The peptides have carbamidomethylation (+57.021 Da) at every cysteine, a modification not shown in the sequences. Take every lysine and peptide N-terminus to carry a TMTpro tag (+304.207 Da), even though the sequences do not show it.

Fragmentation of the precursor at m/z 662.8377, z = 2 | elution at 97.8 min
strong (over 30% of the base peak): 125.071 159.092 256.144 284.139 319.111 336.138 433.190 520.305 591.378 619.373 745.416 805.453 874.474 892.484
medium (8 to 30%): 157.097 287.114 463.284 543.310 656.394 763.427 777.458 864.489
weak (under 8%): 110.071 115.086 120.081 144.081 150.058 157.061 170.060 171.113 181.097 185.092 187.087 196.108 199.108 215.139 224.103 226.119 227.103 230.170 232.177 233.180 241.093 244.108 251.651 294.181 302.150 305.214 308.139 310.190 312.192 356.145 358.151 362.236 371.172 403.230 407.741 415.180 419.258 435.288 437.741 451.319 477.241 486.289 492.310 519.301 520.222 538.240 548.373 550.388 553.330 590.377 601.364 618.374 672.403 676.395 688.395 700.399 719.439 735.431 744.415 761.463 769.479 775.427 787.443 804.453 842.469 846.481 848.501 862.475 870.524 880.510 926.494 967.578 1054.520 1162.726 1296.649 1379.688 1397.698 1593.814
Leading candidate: GTGVWSPWM
Posterior probability: 99%
PTMs: only the fixed ones
Formula: C56[13C]7H90N12[15N]2O15S
Monoisotopic mass: 1323.6606 Da
Mass error: +0.2 ppm
Source protein: Arylsulfatase B (Arsb, P50430)
Order not fixed by the main ion series: none
Ions assigned: y1 150.058 | GV internal 157.097 | immonium W 159.092 | SP internal 185.092 | PW-CO internal 256.144 | PW internal 284.139 | tag ion 305.214 | y2 336.138 | b1 362.236 | WSP internal 371.172 | y3-H2O 415.180 | y3 433.190 | a2 435.288 | b2 463.284 | a3 492.310 | y4 520.222 | b3 520.305 | a4 591.378 | b4-H2O 601.364 | b4 619.373 | a5 777.458 | b5-H2O 787.443 | b5 805.453 | a6 864.489 | b6-H2O 874.474 | b6 892.484

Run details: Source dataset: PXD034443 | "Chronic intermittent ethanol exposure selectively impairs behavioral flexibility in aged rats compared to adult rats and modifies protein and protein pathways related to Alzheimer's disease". Origin (species): Rattus norvegicus. Sample details: material: hippocampus; time: young adult (8 weeks old at start); tmt mix: ethanol gavage and water gavage rats; fraction: 13. Protease: trypsin. Tandem mass spectra were obtained on Q Exactive HF.